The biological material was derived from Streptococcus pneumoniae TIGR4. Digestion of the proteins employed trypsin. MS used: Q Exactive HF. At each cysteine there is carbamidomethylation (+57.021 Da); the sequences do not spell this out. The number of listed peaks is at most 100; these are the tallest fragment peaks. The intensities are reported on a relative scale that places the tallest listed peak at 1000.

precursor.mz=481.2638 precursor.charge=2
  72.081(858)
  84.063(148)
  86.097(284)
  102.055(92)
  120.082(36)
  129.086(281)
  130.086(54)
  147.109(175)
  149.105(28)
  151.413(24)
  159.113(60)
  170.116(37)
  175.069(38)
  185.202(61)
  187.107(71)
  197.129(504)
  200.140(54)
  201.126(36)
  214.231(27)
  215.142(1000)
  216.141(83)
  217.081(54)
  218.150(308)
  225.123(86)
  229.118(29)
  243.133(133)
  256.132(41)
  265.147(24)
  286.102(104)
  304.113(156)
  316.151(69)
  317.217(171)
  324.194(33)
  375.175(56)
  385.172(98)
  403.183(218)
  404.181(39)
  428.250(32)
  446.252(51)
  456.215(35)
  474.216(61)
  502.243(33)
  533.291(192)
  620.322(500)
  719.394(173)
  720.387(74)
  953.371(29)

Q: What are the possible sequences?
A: EIVSSEVAK (confidence 99%)

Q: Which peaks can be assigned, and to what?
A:
218.150: y2
317.217: y3
533.291: y5
620.322: y6
719.394: y7
243.133: b2
130.086: y1-NH3
200.140: y2-H2O
428.250: y4-H2O
225.123: b2-H2O
324.194: b3-H2O
102.055: a1
159.113: internal VS-CO
175.069: internal SS
187.107: internal VS
217.081: internal SE
229.118: internal EV
286.102: internal SSE-H2O
304.113: internal SSE
316.151: internal SEV
403.183: internal VSSE
72.081: imm(V)
86.097: imm(L/I)

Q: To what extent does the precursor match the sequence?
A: The theoretical value, m/z 481.2637, yields a relative error of +0.3 ppm.